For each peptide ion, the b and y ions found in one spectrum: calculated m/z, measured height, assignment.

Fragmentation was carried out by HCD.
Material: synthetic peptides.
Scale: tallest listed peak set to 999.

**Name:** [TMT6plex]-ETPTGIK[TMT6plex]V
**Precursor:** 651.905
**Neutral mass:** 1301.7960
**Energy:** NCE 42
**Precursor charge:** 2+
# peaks
"359.213","999" (b1)
"460.260","639" (b2)
"475.344","559" (y2)
"588.428","80" (y3)
"593.366","120" (b7^2)
"645.450","250" (y4)
"658.361","120" (b4)
"715.382","270" (b5)
"746.497","120" (y5)
"828.466","150" (b6)
"843.550","519" (y6)
"944.598","150" (y7)

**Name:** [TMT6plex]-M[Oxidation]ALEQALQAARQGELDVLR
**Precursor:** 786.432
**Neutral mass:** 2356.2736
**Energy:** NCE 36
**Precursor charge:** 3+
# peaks
"175.119","714" (y1)
"377.206","71" (b1)
"387.271","999" (y3)
"615.382","214" (y5)
"690.369","71" (b4)
"801.446","143" (y7)
"834.463","214" (y15^2)
"889.465","143" (b6)
"898.984","71" (y16^2)
"929.505","143" (y8)
"955.526","214" (y17^2)
"986.012","214" (b16^2)
"991.045","428" (y18^2)

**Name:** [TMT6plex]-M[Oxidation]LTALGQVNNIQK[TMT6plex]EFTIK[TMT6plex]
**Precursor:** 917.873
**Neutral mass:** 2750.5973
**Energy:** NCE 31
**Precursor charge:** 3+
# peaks
"376.276","30" (y1)
"377.206","20" (b1)
"590.407","10" (y3)
"662.374","10" (b4)
"676.421","10" (y7^2)
"737.476","20" (y4)
"775.459","10" (b5)
"789.985","10" (y9^2)
"847.006","20" (y10^2)
"866.518","20" (y5)
"896.540","999" (y11^2)
"943.550","10" (b13^2)
"960.539","10" (b7)
"989.080","40" (y13^2)
"1008.072","10" (b14^2)
"1045.622","20" (y14^2)
"1081.141","30" (y15^2)
"1131.665","20" (y16^2)
"1188.207","30" (y17^2)
"1188.672","30" (b17^2)
"1351.835","10" (y7)

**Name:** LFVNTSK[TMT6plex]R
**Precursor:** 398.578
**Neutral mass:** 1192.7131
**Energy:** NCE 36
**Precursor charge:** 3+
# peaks
"175.119","270" (y1)
"261.160","70" (b2)
"266.692","20" (y2^2)
"310.208","30" (y3^2)
"360.732","70" (y4^2)
"417.753","270" (y5^2)
"467.288","999" (y6^2)
"540.822","639" (y7^2)
"619.409","10" (y3)
"662.351","10" (b6)
"720.457","20" (y4)
"834.500","40" (y5)

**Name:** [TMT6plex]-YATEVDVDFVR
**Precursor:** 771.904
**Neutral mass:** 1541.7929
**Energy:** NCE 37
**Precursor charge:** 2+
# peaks
"175.119","460" (y1)
"274.187","60" (y2)
"393.234","360" (b1)
"421.256","999" (y3)
"464.271","230" (b2)
"536.283","70" (y4)
"565.318","150" (b3)
"635.351","789" (y5)
"694.361","470" (b4)
"750.378","100" (y6)
"793.429","180" (b5)
"849.446","140" (y7)
"908.456","679" (b6)
"978.489","60" (y8)
"1007.525","70" (b7)
"1079.537","140" (y9)
"1122.552","519" (b8)
"1150.574","250" (y10)
"1269.620","70" (b9)
"1368.688","70" (b10)

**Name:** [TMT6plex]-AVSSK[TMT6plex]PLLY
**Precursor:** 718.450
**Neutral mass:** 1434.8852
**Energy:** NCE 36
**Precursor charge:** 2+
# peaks
"182.081","20" (y1)
"295.165","60" (y2)
"301.207","509" (b1)
"400.276","350" (b2)
"466.302","709" (b5^2)
"487.308","220" (b3)
"505.302","100" (y4)
"514.829","130" (b6^2)
"571.371","999" (b7^2)
"574.340","180" (b4)
"627.913","629" (b8^2)
"862.560","90" (y5)
"931.598","120" (b5)
"949.592","110" (y6)
"1036.624","260" (y7)
"1135.692","170" (y8)

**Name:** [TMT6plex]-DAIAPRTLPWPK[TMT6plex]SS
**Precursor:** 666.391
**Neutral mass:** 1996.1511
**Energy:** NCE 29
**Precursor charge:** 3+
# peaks
"324.200","53" (y4^2)
"345.197","421" (b1)
"416.234","158" (b2)
"427.258","337" (b6^2)
"465.766","294" (y6^2)
"477.782","137" (b7^2)
"522.308","42" (y7^2)
"529.318","252" (b3)
"534.324","252" (b8^2)
"550.340","63" (y3)
"582.851","53" (b9^2)
"600.355","442" (b4)
"647.393","999" (y4)
"675.890","273" (b10^2)
"699.409","137" (y10^2)
"734.927","147" (y11^2)
"791.469","126" (y12^2)
"826.988","379" (y13^2)
"833.472","84" (y5)
"930.525","389" (y6)
"1144.656","74" (y8)